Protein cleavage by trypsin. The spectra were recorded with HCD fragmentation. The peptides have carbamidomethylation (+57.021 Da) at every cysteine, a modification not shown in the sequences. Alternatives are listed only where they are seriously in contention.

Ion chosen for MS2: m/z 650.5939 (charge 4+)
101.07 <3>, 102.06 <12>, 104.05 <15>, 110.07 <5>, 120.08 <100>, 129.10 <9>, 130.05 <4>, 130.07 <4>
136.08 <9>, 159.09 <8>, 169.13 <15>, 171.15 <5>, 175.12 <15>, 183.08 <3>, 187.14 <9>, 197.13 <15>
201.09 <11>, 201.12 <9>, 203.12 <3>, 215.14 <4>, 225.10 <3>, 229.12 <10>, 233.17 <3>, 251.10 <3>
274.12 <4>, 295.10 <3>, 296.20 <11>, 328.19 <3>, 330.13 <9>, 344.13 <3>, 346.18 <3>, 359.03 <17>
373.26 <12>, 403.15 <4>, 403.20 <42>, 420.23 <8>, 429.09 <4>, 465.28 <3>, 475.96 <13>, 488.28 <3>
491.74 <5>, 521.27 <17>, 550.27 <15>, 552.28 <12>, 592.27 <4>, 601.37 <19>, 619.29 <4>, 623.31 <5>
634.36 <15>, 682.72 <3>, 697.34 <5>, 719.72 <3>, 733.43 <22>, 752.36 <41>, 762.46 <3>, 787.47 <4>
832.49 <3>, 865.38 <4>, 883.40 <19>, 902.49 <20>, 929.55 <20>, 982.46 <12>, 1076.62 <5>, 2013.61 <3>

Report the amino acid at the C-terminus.
K, that is, lysine.

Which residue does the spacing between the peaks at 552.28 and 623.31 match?
Between the peaks lies a gap of 71.03, matching alanine (A), for which the residue mass is 71.04.

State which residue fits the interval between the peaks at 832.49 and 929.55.
A difference of 97.06 is observed; it matches proline (P), residue mass 97.05.

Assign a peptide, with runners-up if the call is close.
HSVDLAEMVVEAEIFPVVLTCLK
Confidence: very strong, 99%

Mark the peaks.
m/z 102.06: immonium E
m/z 104.05: immonium M
m/z 110.07: immonium H
m/z 120.08: immonium F
m/z 129.10: y1-H2O+
m/z 169.13: internal PV-CO
m/z 183.08: internal AE-H2O
m/z 187.14: internal LT-CO
m/z 197.13: internal PV
m/z 201.09: internal AE
m/z 201.12: internal DL-CO
m/z 215.14: internal LT
m/z 225.10: b2+
m/z 229.12: internal DL
m/z 274.12: internal CL
m/z 296.20: internal PVV
m/z 328.19: internal VDL
m/z 330.13: internal EAE
m/z 403.20: y3-NH3+
m/z 420.23: y3+
m/z 465.28: y8++
m/z 491.74: b9++
m/z 521.27: y4+
m/z 552.28: b5+
m/z 623.31: b6+
m/z 634.36: y5+
m/z 733.43: y6+
m/z 752.36: b7+
m/z 832.49: y7+
m/z 865.38: b8-H2O+
m/z 883.40: b8+
m/z 929.55: y8+
m/z 982.46: b9+
m/z 1076.62: y9+